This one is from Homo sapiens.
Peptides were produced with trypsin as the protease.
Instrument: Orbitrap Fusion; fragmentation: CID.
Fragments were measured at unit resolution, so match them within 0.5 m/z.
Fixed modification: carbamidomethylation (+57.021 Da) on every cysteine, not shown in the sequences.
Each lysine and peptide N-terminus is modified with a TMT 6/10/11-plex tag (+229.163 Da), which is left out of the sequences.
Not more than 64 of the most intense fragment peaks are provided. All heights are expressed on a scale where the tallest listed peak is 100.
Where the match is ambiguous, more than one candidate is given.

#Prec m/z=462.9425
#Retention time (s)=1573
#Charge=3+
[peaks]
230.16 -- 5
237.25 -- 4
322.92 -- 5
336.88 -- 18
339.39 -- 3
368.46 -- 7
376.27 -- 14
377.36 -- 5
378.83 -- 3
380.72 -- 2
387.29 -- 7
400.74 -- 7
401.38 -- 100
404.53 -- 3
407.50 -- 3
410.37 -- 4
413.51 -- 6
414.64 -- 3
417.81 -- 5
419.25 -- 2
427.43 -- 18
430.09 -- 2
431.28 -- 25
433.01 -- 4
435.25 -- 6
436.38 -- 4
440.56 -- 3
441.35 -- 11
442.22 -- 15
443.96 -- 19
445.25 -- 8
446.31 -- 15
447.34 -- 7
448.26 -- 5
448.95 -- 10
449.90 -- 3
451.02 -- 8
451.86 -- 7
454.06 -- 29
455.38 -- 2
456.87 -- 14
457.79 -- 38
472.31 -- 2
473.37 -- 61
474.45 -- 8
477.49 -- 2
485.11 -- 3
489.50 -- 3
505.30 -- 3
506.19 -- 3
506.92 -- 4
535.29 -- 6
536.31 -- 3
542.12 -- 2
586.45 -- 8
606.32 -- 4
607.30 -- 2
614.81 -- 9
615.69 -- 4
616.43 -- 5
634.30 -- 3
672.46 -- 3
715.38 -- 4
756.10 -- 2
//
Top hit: ELSIELANIR
Confidence: tentative
Not ruled out: LGQGSGQGPK (doubtful)
The fragments do not clearly separate these candidates.
Fragment matches for the first candidate: 401.38 is b(5)++ | 473.37 is y(4) | 457.79 is b(6)++ | 336.88 is b(4)++ | 448.95 is b(6)-H2O++ | 586.45 is y(5) | 474.45 is y(4) iso1 | 715.38 is y(6) | 672.46 is b(4) | 472.31 is b(2)